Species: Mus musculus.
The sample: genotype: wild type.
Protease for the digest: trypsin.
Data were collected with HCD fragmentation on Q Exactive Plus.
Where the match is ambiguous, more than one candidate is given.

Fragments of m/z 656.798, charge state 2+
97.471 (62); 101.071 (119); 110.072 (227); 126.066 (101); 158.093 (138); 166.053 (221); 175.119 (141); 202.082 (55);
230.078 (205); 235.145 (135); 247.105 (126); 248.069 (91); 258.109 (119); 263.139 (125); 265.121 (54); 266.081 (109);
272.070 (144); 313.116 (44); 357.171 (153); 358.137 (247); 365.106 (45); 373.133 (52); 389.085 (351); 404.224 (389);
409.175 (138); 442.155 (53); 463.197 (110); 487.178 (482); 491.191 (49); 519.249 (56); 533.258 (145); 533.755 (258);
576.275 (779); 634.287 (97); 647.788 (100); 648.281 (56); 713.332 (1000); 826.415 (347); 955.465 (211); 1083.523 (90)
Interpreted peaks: 175.119 (y1), 404.224 (y3), 519.249 (y4), 576.275 (y5), 713.332 (y6), 357.171 (y6 2+), 826.415 (y7), 955.465 (y8), 1083.523 (y9), 230.078 (b2), 358.137 (b3), 487.178 (b4), 158.093 (y1-NH3), 533.258 (y9-H2O 2+), 533.755 (y9-NH3 2+), 202.082 (a2), 647.788 (precursor-H2O 2+), 648.281 (precursor-NH3 2+), 258.109 (internal QE), 373.133 (internal DQE), 101.071 (Imm-Q), 110.072 (Imm-H)
Putative peptide: [Carbamidomethyl]-GDQELHGDQTR (confidence 75%); none of these (confidence 25%)
Measured neutral mass: 1311.581 Da